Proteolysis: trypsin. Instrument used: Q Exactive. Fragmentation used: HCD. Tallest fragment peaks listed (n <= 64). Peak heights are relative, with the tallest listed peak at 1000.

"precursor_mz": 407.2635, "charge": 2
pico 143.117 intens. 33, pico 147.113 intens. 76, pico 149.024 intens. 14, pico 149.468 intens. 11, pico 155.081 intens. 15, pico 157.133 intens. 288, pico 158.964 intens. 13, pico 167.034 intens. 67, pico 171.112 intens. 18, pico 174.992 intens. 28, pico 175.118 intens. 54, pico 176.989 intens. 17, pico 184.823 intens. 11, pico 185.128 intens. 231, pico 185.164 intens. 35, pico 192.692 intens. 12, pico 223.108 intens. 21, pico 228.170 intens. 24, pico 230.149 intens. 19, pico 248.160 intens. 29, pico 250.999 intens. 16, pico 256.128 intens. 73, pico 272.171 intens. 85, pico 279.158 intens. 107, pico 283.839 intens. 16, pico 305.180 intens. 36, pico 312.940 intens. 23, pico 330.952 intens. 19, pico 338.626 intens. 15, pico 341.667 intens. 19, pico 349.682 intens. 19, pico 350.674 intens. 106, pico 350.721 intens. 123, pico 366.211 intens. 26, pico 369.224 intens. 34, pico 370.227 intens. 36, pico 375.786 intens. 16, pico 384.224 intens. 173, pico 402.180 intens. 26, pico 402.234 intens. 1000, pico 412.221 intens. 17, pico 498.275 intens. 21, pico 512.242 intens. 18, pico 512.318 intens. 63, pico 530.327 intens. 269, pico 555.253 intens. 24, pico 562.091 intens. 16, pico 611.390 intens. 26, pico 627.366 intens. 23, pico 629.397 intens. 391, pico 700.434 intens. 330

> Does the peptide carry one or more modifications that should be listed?
The answer is no.

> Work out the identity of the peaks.
y1 +K = 147.113; y2 +T = 248.160; y3 +G = 305.180; y4 +P = 402.234; y5 +K = 530.327; y6 +V = 629.397; y7 +A = 700.434; y7^2 = 350.721; b2 +LA = 185.128; y2-H2O = 230.149; y4-H2O = 384.224; y5-H2O = 512.318; y6-H2O = 611.390; a2 = 157.133; int. AV-CO = 143.117; int. PG = 155.081; int. AV = 171.112; int. VK = 228.170; int. PGT = 256.128

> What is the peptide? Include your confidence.
LAVKPGTK
Confidence in the match: almost certain, 99%
Close rivals: none

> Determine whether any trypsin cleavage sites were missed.
Missed cleavages: none.

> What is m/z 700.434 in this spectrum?
m/z 700.434 is y7: the last 7 residues (AVKPGTK), charge 1+.

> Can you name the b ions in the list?
b2.

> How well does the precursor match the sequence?
The deviation from the calculated m/z of 407.2633 is +0.6 ppm.